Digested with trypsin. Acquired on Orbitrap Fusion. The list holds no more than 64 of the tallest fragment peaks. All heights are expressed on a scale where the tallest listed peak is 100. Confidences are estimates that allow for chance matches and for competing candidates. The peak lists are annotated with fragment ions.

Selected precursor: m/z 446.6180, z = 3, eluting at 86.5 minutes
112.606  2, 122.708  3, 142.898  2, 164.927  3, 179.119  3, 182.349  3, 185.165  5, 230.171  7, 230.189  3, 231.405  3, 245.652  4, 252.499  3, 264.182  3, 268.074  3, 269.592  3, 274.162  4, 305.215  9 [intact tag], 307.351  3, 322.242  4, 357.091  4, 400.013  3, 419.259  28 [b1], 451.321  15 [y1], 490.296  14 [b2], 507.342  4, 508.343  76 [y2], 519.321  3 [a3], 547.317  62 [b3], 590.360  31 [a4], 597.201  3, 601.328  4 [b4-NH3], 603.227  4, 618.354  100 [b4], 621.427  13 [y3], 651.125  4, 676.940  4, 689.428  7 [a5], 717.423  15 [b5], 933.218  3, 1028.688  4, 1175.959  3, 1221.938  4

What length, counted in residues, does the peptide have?
The peptide has 8 residues.

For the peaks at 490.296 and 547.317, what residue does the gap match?
Peak-to-peak difference 57.021; matches glycine (G), residue mass 57.021.

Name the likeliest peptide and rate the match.
[TMTpro]-NAGAVIGK[TMTpro] 0.99

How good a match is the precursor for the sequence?
The m/z calculates to 446.6181, so the error is -0.2 ppm.

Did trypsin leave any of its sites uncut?
Zero missed sites.